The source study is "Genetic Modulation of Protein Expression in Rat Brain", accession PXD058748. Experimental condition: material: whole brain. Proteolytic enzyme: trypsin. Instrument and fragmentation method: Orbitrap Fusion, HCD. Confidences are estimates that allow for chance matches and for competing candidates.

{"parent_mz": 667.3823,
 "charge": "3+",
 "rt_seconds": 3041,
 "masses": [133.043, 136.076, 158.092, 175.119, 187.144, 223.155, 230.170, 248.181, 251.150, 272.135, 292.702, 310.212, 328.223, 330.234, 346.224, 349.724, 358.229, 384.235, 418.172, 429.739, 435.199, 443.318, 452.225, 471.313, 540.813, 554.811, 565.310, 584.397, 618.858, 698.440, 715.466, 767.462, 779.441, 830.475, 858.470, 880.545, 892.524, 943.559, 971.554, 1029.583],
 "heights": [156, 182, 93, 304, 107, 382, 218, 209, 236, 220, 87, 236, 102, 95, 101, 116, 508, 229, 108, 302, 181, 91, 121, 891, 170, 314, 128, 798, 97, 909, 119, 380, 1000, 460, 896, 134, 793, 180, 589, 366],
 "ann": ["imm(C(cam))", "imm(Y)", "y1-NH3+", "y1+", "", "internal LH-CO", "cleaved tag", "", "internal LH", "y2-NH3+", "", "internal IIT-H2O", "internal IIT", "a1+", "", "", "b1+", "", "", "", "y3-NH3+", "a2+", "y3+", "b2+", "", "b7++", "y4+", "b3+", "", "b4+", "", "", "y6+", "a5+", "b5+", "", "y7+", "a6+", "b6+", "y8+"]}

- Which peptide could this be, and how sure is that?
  {"[TMT6plex]-QLLNC[Carbamidomethyl]LHIITLYNR": "99%"}

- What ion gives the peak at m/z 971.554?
  That's b6+ at m/z 971.554, in other words the first 6 residues (QLLNCL), charge 1+.

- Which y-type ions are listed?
  y1, y3, y4, y6, y7 and y8.

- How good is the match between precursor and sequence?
  Referenced to the computed m/z of 667.3819, the error is +0.5 ppm.

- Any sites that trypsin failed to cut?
  Missed sites: 0.